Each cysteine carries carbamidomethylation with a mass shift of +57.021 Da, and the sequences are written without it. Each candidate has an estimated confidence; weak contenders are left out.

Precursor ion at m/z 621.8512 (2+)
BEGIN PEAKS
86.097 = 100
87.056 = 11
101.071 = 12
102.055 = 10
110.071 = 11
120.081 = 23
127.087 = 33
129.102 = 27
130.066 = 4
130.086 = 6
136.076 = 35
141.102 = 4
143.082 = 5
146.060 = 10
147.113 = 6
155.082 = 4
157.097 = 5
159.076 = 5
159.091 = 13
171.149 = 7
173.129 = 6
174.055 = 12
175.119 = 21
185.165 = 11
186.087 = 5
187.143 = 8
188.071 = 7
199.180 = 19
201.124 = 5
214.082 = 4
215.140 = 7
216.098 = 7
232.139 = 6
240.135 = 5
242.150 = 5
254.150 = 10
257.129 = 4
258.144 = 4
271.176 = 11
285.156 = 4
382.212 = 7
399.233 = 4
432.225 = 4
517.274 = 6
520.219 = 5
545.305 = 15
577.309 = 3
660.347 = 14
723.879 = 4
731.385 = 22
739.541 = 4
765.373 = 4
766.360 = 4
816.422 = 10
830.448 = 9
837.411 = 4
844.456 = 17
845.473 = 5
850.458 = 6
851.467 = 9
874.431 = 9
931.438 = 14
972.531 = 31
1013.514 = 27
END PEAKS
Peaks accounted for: immonium L/I 86.10; immonium Q 101.07; immonium E 102.06; b1 143.08; immonium W 159.09; y1 175.12; y2 232.14; b2-NH3 254.15; b2 271.18; b3-NH3 382.21; b3 399.23; y4 432.23; y5 545.31; y6 731.39; y7 844.46; y8 972.53
Ranking:
1. (+43.01)-VKQLWLAEGR: toss-up
2. VK(+43.01)QLWLAEGR: toss-up
Protein: 23S rRNA (guanosine-2'-O-)-methyltransferase RlmB (rlmB, Q9HUM8); Residues: 24-33; Organism: Pseudomonas aeruginosa; Observed mass: 1241.688 Da

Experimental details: Species: Pseudomonas aeruginosa BWHPSA046. The sample: strain: PAO1; material: total cell lysate; extract: streptavidin enrichment of desthiobiotin-clicked proteins. Digestion enzyme: trypsin. Instrument used: Q Exactive Plus. These are deconvoluted peaks, so an ion of higher charge, the precursor included, can appear at its 1+ m/z.